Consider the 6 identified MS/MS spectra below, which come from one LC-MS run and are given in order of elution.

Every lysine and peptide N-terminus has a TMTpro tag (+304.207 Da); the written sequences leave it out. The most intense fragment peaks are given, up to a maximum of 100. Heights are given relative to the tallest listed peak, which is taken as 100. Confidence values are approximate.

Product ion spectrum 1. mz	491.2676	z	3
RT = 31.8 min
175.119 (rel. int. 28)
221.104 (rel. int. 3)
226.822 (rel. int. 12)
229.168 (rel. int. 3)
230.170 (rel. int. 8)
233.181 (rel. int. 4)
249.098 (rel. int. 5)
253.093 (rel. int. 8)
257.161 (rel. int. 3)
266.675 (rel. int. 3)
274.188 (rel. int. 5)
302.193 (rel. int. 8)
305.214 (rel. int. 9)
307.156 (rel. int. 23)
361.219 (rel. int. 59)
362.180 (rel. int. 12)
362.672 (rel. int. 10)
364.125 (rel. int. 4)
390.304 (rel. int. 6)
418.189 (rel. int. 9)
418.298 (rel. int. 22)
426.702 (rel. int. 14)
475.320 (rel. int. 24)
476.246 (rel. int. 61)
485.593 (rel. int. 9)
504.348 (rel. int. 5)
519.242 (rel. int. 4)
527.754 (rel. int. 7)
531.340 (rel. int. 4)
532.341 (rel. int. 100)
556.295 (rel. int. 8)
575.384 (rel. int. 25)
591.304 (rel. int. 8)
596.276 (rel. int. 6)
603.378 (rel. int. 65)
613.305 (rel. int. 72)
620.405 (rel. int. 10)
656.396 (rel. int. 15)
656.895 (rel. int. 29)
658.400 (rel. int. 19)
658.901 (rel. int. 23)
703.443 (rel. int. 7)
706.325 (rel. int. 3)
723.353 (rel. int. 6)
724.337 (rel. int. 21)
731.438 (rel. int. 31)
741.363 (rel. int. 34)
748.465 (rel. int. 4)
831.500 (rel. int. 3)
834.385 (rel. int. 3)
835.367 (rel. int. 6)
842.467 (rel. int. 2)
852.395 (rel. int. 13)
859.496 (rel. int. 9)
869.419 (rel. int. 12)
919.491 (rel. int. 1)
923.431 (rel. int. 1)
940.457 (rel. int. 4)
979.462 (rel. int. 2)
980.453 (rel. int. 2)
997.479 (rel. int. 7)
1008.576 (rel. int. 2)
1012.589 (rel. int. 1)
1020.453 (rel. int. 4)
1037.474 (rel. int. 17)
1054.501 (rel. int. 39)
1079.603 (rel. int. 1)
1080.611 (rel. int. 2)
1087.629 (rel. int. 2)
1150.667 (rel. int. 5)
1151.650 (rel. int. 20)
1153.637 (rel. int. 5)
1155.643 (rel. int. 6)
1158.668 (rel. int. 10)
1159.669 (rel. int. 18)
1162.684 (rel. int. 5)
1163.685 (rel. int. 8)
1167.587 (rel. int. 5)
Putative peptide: LGGAQQHDSVR, probability 99%
Share of listed intensity explained: 74% | Neutral mass: 1470.781 Da
Assigned peaks:
ion	m/z
y1	175.12
internal HD	253.09
y2-NH3	257.16
y2	274.19
whole tag	305.21
y5^2	307.16
y3	361.22
y6-H2O^2	362.18
y6-NH3^2	362.67
a1	390.30
b1	418.30
y7-NH3^2	426.70
b2	475.32
y4	476.25
prec-NH3^3	485.59
a3	504.35
y10-NH3^2	519.24
y10^2	527.75
b3	532.34
b8^2	556.30
a4	575.38
y5-NH3	596.28
b4	603.38
y5	613.31
a5	703.44
y6-H2O	723.35
y6-NH3	724.34
b5	731.44
y6	741.36
a6	831.50
b6-NH3	842.47
y7-NH3	852.40
b6	859.50
y7	869.42
y8-NH3	923.43
y8	940.46
y9-H2O	979.46
y9-NH3	980.45
y9	997.48
y10-NH3	1037.47
y10	1054.50

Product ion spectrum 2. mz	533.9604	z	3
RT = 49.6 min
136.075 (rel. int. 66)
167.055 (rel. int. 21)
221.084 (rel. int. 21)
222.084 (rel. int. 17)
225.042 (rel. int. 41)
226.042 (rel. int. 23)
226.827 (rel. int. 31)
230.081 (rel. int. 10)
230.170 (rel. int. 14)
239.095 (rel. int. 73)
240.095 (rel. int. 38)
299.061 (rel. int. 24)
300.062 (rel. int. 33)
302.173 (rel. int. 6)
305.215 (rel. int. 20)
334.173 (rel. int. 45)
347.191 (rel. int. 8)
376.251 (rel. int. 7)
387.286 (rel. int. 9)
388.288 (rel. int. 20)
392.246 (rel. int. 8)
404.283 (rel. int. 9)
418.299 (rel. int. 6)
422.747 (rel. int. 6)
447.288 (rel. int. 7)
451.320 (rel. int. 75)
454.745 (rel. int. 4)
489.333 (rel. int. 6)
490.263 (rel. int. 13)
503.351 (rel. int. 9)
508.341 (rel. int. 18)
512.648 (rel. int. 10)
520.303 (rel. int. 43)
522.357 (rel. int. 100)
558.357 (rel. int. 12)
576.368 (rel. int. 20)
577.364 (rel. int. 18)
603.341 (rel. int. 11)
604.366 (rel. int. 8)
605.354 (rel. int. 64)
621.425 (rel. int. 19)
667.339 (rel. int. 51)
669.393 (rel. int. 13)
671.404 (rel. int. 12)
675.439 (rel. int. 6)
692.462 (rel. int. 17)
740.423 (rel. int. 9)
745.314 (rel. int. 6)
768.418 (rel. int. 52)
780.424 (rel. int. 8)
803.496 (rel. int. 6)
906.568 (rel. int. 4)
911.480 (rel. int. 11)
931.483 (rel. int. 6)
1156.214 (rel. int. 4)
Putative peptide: AASAYYM(ox)AK, probability 99%
Share of listed intensity explained: 37% | Neutral mass: 1598.859 Da
Assigned peaks:
ion	m/z
imm. Y	136.08
whole tag	305.22
b1	376.25
b2	447.29
y1	451.32
y2	522.36
a4	577.36
b4	605.35
y3	669.39
a5	740.42
b5	768.42
b6	931.48

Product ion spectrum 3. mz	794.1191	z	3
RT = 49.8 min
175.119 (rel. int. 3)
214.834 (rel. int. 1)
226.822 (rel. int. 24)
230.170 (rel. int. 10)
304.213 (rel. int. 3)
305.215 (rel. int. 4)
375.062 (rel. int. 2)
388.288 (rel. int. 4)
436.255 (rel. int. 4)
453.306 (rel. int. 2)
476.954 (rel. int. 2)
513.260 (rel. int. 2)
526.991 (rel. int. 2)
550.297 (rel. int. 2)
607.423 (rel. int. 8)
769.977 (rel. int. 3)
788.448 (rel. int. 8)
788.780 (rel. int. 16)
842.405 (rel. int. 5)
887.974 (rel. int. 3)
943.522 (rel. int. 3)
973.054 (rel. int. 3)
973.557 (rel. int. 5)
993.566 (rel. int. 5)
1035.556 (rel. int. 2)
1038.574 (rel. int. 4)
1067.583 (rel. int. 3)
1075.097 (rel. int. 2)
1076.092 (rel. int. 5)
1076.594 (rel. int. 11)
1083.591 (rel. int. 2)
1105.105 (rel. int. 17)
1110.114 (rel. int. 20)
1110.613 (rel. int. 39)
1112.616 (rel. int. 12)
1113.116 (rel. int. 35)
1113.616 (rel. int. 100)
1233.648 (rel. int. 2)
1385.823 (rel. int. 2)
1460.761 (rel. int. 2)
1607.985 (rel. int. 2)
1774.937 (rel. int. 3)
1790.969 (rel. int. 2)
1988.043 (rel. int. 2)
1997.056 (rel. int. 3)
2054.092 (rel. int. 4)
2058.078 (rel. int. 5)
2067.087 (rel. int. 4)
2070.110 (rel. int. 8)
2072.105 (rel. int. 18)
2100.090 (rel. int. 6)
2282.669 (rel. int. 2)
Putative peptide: MNYEIKQEEKR, probability 90%
Share of listed intensity explained: 16% | Neutral mass: 2379.335 Da
Assigned peaks:
ion	m/z
y1	175.12
y2^2	304.21
whole tag	305.22
b1	436.26
b2	550.30
y2	607.42
y7^2	769.98
prec-NH3^3	788.45
prec-NH3^3+i	788.78
b4	842.41
y10^2	973.05
y10^2+i	973.56
y5	993.57

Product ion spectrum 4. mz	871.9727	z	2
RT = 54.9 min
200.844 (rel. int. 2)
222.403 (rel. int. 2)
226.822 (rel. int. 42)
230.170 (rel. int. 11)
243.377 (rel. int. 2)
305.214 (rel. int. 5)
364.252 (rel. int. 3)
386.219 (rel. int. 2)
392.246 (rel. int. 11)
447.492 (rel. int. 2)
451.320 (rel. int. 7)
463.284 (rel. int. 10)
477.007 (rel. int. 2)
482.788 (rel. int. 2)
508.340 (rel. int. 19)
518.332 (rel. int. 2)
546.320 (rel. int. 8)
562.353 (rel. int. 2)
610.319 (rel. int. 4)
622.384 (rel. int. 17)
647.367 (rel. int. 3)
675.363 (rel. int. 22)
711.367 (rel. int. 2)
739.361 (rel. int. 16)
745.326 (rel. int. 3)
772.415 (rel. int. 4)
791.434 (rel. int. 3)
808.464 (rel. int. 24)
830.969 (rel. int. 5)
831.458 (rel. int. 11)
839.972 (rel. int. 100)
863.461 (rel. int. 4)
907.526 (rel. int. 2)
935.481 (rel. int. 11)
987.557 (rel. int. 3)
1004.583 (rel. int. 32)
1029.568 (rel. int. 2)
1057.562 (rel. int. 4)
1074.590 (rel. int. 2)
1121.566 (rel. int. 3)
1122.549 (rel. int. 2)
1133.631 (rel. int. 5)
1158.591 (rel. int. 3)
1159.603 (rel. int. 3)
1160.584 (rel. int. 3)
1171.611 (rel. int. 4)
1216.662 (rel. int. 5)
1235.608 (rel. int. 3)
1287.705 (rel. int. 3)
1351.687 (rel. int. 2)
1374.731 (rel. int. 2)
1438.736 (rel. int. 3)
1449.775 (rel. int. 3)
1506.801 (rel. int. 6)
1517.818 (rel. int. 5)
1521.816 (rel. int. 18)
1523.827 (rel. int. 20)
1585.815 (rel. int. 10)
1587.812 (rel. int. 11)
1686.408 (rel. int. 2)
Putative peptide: SAM(ox)EPVWNGK, probability 99%
Share of listed intensity explained: 64% | Neutral mass: 1741.931 Da
Assigned peaks:
ion	m/z
whole tag	305.21
a1	364.25
b1	392.25
y1	451.32
b2	463.28
y2	508.34
b3-CH4SO	546.32
b3	610.32
y3	622.38
b4-CH4SO	675.36
a4	711.37
b4	739.36
b5-CH4SO	772.42
y4-NH3	791.43
y4	808.46
prec-CH4SO^2	839.97
prec-NH3^2	863.46
y5	907.53
b6	935.48
y6-NH3	987.56
y6	1004.58
b7-CH4SO	1057.56
b7	1121.57
y7	1133.63
b8-CH4SO	1171.61
y8-CH4SO	1216.66
b8	1235.61
y9-CH4SO	1287.71
y9	1351.69

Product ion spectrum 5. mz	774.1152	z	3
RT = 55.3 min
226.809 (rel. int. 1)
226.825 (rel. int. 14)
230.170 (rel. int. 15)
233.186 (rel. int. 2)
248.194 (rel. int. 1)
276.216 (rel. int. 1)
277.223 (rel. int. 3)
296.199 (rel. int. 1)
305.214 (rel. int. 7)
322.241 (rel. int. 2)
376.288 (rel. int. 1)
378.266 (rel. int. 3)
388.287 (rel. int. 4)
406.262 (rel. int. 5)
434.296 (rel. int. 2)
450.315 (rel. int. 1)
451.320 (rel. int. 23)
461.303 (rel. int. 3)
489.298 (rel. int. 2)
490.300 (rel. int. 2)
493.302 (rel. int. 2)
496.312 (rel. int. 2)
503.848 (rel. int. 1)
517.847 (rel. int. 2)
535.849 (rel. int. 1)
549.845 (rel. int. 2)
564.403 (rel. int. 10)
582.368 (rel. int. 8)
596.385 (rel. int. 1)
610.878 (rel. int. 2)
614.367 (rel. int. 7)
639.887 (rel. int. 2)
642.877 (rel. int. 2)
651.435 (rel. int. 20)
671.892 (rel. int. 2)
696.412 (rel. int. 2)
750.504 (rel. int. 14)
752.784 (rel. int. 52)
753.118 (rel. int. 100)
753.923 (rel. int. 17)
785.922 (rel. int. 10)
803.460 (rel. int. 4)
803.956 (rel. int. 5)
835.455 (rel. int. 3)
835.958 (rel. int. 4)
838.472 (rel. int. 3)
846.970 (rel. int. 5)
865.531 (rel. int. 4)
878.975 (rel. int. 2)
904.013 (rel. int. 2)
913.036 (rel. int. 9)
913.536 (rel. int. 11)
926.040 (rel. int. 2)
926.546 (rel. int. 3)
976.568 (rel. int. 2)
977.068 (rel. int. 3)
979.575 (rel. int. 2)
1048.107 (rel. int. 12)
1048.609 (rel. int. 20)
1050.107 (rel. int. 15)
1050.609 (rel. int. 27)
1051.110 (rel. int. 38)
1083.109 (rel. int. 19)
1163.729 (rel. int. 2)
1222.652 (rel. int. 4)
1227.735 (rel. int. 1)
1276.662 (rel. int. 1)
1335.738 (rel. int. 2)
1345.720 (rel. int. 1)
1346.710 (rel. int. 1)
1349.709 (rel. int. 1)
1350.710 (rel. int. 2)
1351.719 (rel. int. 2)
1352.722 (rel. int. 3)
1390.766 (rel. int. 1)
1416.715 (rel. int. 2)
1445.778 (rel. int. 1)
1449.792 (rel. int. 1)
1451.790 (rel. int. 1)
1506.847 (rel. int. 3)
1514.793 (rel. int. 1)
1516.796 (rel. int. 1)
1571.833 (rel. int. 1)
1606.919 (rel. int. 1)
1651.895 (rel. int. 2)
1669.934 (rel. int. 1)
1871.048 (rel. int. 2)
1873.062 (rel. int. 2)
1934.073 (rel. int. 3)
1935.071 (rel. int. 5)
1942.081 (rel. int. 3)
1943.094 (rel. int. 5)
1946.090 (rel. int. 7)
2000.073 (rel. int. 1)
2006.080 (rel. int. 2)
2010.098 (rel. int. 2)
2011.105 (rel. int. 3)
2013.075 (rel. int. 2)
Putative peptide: TM(ox)KLEGGNDVSLK, probability 99%
Share of listed intensity explained: 46% | Neutral mass: 2319.324 Da
Assigned peaks:
ion	m/z
whole tag	305.21
a1	378.27
b1	406.26
y1-NH3	434.30
y1	451.32
b2-CH4SO	489.30
b3^2	493.30
b4^2	549.85
y2	564.40
b5^2	614.37
b6^2	642.88
y3	651.44
y4	750.50
prec-CH4SO^3	752.78
prec-CH4SO^3+i	753.12
b9^2	785.92
b10^2	835.46
b10^2+i	835.96
y5	865.53
b11^2	878.98
y6	979.58
b5-CH4SO	1163.73
y9	1222.65
b5	1227.74
y10	1335.74
b9-CH4SO	1506.85
b10-H2O	1651.90

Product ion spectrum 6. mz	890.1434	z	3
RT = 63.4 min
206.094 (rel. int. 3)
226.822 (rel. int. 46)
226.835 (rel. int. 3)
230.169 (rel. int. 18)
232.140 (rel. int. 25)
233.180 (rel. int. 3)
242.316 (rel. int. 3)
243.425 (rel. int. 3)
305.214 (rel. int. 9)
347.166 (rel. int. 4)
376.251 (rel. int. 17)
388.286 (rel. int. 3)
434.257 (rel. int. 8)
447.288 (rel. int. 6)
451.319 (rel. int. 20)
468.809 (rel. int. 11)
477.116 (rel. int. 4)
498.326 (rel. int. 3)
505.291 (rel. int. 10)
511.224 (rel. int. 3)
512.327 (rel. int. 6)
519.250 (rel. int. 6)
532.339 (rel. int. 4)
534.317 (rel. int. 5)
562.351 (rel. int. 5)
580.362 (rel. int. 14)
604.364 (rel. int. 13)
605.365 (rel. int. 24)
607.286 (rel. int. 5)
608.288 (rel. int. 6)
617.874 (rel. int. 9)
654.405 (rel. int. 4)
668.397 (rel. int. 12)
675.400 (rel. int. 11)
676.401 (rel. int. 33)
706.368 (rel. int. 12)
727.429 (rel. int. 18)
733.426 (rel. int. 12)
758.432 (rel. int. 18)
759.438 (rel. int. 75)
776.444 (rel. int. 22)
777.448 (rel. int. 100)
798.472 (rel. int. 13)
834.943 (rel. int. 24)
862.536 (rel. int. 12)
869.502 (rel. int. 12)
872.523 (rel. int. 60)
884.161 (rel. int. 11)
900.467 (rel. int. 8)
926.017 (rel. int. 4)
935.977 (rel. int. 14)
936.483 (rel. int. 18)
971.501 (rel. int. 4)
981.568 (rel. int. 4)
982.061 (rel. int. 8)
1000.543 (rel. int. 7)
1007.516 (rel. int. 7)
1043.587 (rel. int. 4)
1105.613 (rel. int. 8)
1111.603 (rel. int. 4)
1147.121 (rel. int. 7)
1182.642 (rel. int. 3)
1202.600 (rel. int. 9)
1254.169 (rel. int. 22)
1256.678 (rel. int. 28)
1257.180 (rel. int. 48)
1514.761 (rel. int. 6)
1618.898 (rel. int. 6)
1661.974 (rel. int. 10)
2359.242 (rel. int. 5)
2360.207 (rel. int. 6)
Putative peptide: AKQSPNTMSDMAAFEK, probability 99%
Share of listed intensity explained: 23% | Neutral mass: 2667.408 Da
Assigned peaks:
ion	m/z
whole tag	305.21
b1	376.25
y1	451.32
b3^2	468.81
b4^2	512.33
y2-H2O	562.35
y2	580.36
b6^2	617.87
b7^2	668.40
y3	727.43
y4	798.47
b10^2	834.94
y5	869.50
b11^2	900.47
b12^2	935.98
b12^2+i	936.48
b13^2	971.50
y6	1000.54
y8	1202.60
Further peaks fit a co-eluting peptide: AASGDQTAPSKLNIALTADGR/3 at m/z 889.16, with y2 232.14, y3 347.17, b2 447.29, y5 519.25, b3 534.32, b5 706.37, y10 1043.59

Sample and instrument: The digestion used trypsin. The mass spectrometer used for acquisition was Orbitrap Fusion Lumos.